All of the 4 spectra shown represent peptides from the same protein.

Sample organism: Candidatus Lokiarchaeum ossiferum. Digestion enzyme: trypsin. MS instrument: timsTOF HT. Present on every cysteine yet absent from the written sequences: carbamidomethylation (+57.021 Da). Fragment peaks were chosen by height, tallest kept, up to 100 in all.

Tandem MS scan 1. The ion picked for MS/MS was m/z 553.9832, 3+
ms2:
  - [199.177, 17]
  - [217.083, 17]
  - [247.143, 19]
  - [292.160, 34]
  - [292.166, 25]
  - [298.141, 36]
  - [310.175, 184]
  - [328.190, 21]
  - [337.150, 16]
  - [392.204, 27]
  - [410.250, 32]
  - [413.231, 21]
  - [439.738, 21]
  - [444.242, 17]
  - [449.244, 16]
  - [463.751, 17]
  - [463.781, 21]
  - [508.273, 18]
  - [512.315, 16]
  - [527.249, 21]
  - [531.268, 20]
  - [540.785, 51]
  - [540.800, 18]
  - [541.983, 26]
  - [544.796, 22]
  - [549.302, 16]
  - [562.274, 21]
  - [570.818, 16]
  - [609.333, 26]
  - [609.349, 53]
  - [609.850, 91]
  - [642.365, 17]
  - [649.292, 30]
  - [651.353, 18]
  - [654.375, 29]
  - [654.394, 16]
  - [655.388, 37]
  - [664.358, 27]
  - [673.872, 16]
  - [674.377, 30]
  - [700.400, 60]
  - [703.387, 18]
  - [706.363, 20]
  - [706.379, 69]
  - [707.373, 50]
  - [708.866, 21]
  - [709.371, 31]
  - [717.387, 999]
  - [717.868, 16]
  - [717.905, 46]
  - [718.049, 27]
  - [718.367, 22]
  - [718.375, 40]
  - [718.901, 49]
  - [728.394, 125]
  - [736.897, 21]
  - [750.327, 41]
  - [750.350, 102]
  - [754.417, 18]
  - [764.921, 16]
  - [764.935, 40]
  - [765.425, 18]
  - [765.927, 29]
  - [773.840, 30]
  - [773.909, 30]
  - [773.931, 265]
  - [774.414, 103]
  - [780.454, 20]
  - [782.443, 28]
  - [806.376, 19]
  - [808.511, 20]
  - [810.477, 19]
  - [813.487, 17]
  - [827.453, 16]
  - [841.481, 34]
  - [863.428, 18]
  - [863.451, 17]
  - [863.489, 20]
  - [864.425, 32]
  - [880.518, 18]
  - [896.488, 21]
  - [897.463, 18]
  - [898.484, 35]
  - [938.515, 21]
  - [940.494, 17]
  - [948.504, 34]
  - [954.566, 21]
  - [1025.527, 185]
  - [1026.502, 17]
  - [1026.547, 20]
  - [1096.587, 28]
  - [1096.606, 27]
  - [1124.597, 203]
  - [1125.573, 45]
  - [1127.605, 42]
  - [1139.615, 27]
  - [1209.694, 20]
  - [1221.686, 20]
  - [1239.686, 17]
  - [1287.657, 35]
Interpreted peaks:
- 310.18: y2
- 609.33: y5
- 706.38: y6
- 948.50: y8
- 609.35: y10²⁺
- 673.87: y11²⁺
- 717.39: y12²⁺
- 773.93: y13²⁺
- 954.57: b8
- 292.17: y2-H2O
- 764.92: y13-H2O²⁺
- 298.14: int EPA
- 765.43: y13-H2O²⁺ iso1
- 765.93: y13-H2O²⁺ iso2
Call: LISELRLEPAEVYK (confidence 99%)

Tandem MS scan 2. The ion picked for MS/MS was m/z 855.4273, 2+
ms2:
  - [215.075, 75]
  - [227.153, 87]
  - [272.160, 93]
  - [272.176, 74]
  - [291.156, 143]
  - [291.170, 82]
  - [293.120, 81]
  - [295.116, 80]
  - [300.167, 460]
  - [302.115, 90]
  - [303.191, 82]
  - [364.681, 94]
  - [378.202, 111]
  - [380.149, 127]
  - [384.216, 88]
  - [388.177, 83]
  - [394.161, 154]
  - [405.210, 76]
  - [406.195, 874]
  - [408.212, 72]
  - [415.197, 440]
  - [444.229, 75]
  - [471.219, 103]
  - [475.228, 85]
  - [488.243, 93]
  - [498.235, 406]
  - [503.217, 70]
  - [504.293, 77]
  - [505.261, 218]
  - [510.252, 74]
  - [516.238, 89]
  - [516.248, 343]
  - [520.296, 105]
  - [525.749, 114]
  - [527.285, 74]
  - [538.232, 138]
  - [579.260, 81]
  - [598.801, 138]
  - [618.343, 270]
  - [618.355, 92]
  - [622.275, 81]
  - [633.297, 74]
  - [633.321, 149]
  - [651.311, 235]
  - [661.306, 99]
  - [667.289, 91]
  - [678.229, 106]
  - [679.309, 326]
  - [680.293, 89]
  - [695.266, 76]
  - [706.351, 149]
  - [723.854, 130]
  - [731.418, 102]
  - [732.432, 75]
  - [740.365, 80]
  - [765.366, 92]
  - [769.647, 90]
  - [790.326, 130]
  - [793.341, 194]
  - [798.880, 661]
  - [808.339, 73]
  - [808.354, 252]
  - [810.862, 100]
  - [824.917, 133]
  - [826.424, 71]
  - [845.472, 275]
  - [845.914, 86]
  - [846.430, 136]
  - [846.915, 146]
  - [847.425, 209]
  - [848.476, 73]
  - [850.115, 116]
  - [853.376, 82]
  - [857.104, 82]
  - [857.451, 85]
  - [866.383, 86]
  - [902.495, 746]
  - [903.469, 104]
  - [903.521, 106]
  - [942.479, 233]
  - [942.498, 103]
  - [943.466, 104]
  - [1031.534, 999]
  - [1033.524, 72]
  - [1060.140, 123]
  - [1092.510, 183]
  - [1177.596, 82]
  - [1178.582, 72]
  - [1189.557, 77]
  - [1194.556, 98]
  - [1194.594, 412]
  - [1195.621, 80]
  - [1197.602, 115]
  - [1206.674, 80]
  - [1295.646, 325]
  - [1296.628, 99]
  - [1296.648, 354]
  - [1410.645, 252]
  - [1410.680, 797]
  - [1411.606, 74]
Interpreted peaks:
- 291.17: y3
- 406.20: y4
- 505.26: y5
- 618.34: y6
- 731.42: y7
- 845.47: y8
- 902.50: y9
- 1031.53: y10
- 1194.59: y11
- 1295.65: y12
- 1410.68: y13
- 798.88: y14²⁺
- 300.17: b2
- 415.20: b3
- 516.25: b4
- 679.31: b5
- 808.35: b6
- 1092.51: b9
- 388.18: y4-H2O
- 488.24: y5-NH3
- 1177.60: y11-NH3
- 498.24: b4-H2O
- 661.31: b5-H2O
- 790.33: b6-H2O
- 272.18: a2
- 651.31: a5
- 846.43: prec-H2O²⁺
- 846.92: prec-NH3²⁺
- 302.12: int WD
- 394.16: int TYE
- 1296.65: y12 iso1
Call: IWDTYEGNLLVDGSK (confidence 99%)

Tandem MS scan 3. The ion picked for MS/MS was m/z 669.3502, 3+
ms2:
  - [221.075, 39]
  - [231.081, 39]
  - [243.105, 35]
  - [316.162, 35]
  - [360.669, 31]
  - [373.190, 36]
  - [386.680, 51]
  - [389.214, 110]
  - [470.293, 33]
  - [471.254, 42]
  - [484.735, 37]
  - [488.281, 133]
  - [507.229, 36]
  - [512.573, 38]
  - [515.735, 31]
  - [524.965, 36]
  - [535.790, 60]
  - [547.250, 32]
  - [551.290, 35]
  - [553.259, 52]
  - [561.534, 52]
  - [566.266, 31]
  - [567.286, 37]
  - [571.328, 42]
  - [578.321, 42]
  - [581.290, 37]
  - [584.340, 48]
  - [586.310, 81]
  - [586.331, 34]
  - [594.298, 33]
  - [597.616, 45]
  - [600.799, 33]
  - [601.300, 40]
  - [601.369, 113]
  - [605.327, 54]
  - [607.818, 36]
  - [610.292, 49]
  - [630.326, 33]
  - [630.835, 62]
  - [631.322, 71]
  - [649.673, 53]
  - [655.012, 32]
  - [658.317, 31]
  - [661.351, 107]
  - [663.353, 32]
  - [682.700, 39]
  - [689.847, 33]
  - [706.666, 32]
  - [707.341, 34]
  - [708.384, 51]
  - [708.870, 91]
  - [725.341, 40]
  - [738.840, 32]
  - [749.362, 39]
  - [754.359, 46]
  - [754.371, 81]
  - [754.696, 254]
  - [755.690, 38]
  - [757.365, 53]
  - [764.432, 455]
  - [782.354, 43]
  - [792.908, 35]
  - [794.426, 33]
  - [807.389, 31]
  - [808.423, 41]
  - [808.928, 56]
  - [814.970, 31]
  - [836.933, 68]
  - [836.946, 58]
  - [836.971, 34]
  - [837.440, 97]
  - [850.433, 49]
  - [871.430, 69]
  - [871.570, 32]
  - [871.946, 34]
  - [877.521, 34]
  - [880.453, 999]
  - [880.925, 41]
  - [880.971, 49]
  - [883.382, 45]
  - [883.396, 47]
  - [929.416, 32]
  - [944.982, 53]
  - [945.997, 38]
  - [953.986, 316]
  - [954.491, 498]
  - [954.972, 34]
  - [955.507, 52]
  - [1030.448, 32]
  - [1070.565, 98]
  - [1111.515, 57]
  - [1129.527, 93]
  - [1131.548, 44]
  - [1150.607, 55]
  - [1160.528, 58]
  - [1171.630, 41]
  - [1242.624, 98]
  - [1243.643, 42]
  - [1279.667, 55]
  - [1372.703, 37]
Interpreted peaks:
- 389.21: y3
- 488.28: y4
- 601.37: y5
- 764.43: y6
- 877.52: y7
- 1150.61: y10
- 808.42: y14²⁺
- 836.93: y15²⁺
- 880.45: y16²⁺
- 953.99: y17²⁺
- 1129.53: b11
- 1242.62: b12
- 471.25: y4-NH3
- 584.34: y5-NH3
- 567.29: y10-NH3²⁺
- 630.84: y11-H2O²⁺
- 631.32: y11-NH3²⁺
- 871.95: y16-NH3²⁺
- 944.98: y17-H2O²⁺
- 316.16: b3-H2O
- 373.19: b4-H2O
- 1111.52: b11-H2O
- 663.35: prec-H2O³⁺
- 808.93: y14²⁺ iso1
- 837.44: y15²⁺ iso1
- 954.49: y17²⁺ iso1
Call: VFSGSLHQGDTIYLVNQK (confidence 99%)

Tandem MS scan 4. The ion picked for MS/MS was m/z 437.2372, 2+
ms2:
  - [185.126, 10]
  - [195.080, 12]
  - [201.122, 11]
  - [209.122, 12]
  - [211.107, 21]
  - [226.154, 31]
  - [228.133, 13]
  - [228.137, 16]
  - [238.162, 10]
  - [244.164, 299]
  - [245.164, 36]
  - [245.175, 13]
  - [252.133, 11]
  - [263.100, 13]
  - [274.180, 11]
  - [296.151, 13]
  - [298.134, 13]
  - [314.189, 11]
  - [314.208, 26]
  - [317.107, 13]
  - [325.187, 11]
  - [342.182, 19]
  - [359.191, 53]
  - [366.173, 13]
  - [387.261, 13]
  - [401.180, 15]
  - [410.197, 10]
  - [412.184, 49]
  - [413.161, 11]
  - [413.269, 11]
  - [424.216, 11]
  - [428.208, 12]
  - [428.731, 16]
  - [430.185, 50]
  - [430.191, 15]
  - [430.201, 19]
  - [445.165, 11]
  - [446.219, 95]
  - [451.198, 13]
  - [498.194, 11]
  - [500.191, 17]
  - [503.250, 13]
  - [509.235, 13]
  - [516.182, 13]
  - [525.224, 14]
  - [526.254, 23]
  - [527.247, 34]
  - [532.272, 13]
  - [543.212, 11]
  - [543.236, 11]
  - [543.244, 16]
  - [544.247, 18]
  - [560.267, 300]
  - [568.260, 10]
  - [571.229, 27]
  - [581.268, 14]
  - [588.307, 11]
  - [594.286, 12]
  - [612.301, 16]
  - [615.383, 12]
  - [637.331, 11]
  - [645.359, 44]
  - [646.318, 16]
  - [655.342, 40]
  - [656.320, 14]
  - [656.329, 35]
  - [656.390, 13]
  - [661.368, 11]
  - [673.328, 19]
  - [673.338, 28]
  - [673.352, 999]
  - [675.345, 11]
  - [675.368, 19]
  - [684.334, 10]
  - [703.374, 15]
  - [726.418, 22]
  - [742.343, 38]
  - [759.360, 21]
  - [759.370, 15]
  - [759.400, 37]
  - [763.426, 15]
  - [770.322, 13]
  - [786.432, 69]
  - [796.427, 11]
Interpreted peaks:
- 244.16: y2
- 359.19: y3
- 446.22: y4
- 560.27: y5
- 673.35: y6
- 786.43: y7
- 201.12: b2
- 314.21: b3
- 226.15: y2-H2O
- 428.21: y4-H2O
- 543.24: y5-NH3
- 655.34: y6-H2O
- 656.33: y6-NH3
- 612.30: b6-H2O
- 428.73: prec-NH3²⁺
- 228.13: int LN
- 317.11: int NSD
- 430.19: int LNSD
Call: SILNSDPK (confidence 99%)

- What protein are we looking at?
  Elongation factor 2 (NEF87_001175, A0ABY6HN09).

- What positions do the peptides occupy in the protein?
  LISELRLEPAEVYK (160-173), SILNSDPK (288-295), VFSGSLHQGDTIYLVNQK (320-337), IWDTYEGNLLVDGSK (548-562).

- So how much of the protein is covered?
  The protein has 750 residues and they cover 55 of them (7%).